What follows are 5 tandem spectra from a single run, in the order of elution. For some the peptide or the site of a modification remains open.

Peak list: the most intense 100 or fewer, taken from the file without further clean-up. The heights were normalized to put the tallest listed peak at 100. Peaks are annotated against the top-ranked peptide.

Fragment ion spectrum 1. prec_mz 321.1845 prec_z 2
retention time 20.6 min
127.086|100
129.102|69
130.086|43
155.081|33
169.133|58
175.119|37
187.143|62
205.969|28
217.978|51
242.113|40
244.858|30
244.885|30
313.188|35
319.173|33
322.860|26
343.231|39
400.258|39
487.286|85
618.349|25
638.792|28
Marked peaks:
- 127.086: a2
- 129.102: y1-18
- 130.086: y1-17
- 155.081: b2
- 242.113: b3
- 343.231: y3
- 400.258: y4
- 487.286: y5
Call: GPSGPVK
Probability correct: 40%
Precursor neutral mass: 640.354 Da

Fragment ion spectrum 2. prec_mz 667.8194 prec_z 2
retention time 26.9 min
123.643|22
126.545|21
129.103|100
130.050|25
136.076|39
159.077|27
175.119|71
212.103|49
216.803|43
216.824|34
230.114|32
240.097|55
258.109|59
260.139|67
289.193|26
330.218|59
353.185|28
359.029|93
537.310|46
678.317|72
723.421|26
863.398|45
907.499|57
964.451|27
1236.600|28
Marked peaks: nothing assigned
Call: unassigned
Precursor neutral mass: 1333.624 Da

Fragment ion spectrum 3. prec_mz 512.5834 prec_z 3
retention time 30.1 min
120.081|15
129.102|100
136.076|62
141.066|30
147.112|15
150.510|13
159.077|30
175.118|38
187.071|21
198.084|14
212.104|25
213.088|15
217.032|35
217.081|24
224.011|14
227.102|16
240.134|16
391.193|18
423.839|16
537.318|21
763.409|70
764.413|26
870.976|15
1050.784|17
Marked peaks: nothing assigned
Call: unknown
Precursor neutral mass: 1534.728 Da

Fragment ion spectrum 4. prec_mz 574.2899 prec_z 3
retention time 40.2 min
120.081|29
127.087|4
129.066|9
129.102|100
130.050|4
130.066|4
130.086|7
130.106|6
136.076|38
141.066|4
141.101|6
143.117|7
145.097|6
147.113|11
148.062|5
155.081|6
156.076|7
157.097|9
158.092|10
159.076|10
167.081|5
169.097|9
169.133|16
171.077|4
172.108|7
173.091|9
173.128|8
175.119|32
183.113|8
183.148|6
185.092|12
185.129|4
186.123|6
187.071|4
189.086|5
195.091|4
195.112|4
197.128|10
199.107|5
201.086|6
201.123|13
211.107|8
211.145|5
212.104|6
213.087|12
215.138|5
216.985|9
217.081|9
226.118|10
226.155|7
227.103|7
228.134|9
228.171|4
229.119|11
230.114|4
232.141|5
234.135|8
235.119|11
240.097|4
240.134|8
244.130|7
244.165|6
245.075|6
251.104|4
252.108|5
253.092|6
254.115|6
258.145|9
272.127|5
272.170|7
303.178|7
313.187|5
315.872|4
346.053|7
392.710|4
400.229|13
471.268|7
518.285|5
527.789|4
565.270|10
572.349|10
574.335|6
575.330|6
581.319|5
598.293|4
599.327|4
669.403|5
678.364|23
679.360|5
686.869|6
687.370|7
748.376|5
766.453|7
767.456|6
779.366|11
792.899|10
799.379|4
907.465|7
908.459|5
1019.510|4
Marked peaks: nothing assigned
Call: not identified
Precursor neutral mass: 1719.848 Da

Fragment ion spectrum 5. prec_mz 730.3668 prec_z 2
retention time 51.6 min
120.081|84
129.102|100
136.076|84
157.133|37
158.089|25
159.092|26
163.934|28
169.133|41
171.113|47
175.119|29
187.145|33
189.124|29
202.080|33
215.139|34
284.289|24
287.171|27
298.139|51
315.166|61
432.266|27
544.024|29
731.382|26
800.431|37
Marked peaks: nothing assigned
Call: no reliable match
Precursor neutral mass: 1458.719 Da

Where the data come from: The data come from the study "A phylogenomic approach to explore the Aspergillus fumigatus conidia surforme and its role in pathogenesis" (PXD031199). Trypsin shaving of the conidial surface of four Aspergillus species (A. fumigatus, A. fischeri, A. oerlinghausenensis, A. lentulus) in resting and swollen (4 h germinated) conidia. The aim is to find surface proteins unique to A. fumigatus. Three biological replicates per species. Sample conditions: material: conidial surface peptides (trypsin shaving); medium: potato dextrose agar. Digestion enzyme: trypsin. Recorded on Q Exactive HF.